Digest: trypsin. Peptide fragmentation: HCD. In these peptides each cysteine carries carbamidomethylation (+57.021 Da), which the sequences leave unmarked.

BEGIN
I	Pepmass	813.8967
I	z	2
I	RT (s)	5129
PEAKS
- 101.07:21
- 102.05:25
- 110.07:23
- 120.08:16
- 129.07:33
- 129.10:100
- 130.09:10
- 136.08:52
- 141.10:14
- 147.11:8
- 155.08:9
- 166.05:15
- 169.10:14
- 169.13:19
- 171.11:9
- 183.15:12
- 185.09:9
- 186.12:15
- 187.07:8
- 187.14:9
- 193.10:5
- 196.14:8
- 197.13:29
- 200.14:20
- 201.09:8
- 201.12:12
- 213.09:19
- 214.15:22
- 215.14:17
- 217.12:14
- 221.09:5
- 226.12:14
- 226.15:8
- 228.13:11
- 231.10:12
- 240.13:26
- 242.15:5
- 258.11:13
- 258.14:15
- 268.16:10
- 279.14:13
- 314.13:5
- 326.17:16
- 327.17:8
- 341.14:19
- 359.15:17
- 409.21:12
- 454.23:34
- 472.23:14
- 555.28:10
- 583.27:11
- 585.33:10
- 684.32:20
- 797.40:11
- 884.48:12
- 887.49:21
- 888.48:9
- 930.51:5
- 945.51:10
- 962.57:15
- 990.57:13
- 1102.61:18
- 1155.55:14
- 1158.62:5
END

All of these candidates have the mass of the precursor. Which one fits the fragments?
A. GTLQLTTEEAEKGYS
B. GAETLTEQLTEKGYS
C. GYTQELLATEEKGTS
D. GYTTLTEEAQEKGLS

B.

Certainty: 99%
Ions assigned: 454.23 y4, 583.27 y5, 684.32 y6, 797.40 y7, 1155.55 y10, 129.07 b2, 258.11 b3, 359.15 b4, 472.23 b5, 341.14 b4-H2O, 555.28 b6-H2O, 101.07 a2, 102.05 Imm-E, 136.08 Imm-Y